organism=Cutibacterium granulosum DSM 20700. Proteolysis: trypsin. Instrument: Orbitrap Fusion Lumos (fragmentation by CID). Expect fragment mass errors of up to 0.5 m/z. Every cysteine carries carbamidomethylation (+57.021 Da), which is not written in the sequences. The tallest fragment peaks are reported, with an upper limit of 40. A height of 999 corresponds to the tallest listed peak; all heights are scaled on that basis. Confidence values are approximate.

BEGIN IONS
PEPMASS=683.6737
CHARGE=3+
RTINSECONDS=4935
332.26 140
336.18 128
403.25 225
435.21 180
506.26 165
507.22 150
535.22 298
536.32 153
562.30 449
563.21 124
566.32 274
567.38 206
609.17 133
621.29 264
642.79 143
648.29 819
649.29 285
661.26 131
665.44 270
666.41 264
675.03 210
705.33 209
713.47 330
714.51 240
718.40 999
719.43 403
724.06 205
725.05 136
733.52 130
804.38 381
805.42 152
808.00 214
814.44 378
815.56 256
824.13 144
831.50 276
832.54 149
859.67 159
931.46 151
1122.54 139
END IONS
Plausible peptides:
1. GMFVADTLTADLTFYANAK, 99%
Modifications: none; Calculated monoisotopic mass: 2047.9925 Da; Matched intensity: 33%
Explained peaks: y7 at 814.44 | y6 at 713.47 | y5 at 566.32 | b6 at 621.29 | y7+i at 815.56 | y4 at 403.25 | y15^2 at 808.00 | b4 at 435.21 | b5 at 506.26 | b16^2 at 859.67 | y17^2 at 931.46 | b15^2 at 824.13 | y3 at 332.26 | b11 at 1122.54 | b14-H2O^2 at 733.52 | b3 at 336.18